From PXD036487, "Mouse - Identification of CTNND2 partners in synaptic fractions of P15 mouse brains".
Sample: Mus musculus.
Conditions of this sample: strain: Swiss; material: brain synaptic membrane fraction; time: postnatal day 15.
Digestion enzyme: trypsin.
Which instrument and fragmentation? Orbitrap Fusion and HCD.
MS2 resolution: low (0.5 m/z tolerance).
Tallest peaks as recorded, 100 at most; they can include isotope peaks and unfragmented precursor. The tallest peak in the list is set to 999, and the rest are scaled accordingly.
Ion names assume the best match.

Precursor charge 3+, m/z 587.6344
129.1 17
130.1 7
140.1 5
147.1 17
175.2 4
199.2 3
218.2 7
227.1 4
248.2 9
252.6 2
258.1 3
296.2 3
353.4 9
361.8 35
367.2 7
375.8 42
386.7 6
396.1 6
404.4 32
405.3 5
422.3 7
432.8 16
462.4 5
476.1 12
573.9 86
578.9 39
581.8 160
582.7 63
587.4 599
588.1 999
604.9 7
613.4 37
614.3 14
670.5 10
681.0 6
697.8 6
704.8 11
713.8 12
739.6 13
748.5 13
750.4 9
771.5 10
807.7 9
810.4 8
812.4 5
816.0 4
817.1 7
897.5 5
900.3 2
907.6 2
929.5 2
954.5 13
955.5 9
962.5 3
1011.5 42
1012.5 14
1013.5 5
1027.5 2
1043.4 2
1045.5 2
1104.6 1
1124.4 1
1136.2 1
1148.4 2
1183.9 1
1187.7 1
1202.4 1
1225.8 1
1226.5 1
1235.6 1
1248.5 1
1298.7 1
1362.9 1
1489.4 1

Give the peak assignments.
129.1 y1-18 | 147.1 y1 | 248.2 y2 | 375.8 b6^2+ | 404.4 b7^2+ | 422.3 y4 | 432.8 b8^2+ | 581.8 precursor-18^3+ | 604.9 b12-18^2+ | 613.4 b5 | 614.3 b5 isotope | 670.5 b13^2+ | 704.8 b14-18^2+ | 713.8 b14^2+ | 748.5 b15-18^2+ | 750.4 b6 | 810.4 y8 | 817.1 y16^2+ | 897.5 y9 | 954.5 y10 | 955.5 y10 isotope | 1011.5 y11 | 1012.5 y11 isotope

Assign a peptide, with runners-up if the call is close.
#1 QRISQHGGSSTSLSSTK, secure

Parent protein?
Serine/threonine-protein kinase DCLK1 (Dclk1, Q9JLM8), residues 344 to 360.

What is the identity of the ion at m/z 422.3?
Peak m/z 422.3 -> y4: the last 4 residues (SSTK), charge 1+.

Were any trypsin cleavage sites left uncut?
Yes: after R2 (1 in all).